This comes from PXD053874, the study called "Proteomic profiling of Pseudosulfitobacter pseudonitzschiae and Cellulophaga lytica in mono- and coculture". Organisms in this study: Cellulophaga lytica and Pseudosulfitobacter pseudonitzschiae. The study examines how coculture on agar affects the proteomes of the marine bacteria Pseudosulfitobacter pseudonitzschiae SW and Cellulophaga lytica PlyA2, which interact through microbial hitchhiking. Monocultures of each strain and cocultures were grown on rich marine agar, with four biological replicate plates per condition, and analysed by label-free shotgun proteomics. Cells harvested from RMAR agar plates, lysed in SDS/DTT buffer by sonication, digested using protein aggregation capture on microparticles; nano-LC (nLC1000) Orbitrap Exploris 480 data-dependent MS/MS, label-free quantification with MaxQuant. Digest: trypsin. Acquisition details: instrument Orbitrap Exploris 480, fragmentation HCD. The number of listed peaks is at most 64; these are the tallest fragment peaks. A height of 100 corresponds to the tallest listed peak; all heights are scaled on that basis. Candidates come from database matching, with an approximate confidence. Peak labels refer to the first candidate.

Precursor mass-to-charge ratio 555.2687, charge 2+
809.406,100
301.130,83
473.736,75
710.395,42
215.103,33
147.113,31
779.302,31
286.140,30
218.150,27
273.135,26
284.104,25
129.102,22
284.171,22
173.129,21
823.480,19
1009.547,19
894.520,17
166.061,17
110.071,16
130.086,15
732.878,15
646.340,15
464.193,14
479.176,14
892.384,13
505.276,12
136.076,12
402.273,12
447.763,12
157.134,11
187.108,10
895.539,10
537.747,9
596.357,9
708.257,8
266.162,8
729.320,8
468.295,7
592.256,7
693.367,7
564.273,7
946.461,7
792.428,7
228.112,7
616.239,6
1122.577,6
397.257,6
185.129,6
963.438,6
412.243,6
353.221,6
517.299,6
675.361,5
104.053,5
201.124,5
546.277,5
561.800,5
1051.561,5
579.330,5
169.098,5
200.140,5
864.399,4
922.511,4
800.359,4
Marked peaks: 147.113 is y1 | 218.150 is y2 | 402.273 is y4 | 517.299 is y5 | 646.340 is y6 | 809.406 is y7 | 946.461 is y8 | 473.736 is y8^2 | 301.130 is b2 | 464.193 is b3 | 708.257 is b5 | 779.302 is b6 | 892.384 is b7 | 129.102 is y1-18 | 130.086 is y1-17 | 200.140 is y2-18 | 201.124 is y2-17 | 273.135 is a2 | 157.134 is internal-AI-28 | 185.129 is internal-AI | 479.176 is internal-YEDA | 110.071 is imm(H) | 136.076 is imm(Y)
Candidate sequences: {"YHYEDAIAK": "almost certain, 99%"}
Modifications: none | Formula: C51H72N12O16 | Calculated monoisotopic mass: 1108.5189 Da | Matched intensity: 54% | Protein's organism: Cellulophaga lytica | Precursor neutral mass: 1108.523 Da
Likely interfering peptide: VDALNQAIHK (2+), giving 215.103 is b2 | 284.171 is y2 | 286.140 is b3 | 397.257 is y3 | 468.295 is y4 | 710.395 is y6 | 823.480 is y7 | 894.520 is y8 | 1009.547 is y9